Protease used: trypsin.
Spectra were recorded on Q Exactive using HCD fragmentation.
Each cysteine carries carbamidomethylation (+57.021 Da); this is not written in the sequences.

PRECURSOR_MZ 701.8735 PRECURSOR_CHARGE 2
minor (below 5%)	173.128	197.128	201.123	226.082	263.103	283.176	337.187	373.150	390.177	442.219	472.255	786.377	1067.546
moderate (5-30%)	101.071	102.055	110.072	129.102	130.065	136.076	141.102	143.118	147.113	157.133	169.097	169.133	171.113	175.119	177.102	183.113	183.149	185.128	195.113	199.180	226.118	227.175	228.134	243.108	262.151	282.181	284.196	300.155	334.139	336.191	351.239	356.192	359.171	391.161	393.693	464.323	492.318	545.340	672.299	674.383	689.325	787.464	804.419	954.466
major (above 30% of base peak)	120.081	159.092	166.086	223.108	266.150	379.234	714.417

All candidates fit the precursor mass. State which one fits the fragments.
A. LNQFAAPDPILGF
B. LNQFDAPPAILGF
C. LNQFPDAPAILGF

B, LNQFDAPPAILGF. Matched b and y ions stand at 7 for A, 10 for B and 8 for C.

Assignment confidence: confident
Fragment assignments: 101.071 immonium Q, 120.081 immonium F, 166.086 y1, 223.108 y2, 228.134 b2, 266.150 int APP, 282.181 int PAI, 284.196 int ILG, 334.139 int FDA, 336.191 y3, 337.187 int APPA, 356.192 b3, 379.234 int PPAI, 390.177 int NQF, 391.161 int QFD, 492.318 int PPAIL, 672.299 b6-NH3, 689.325 b6, 714.417 y7, 786.377 b7, 954.466 b9, 1067.546 b10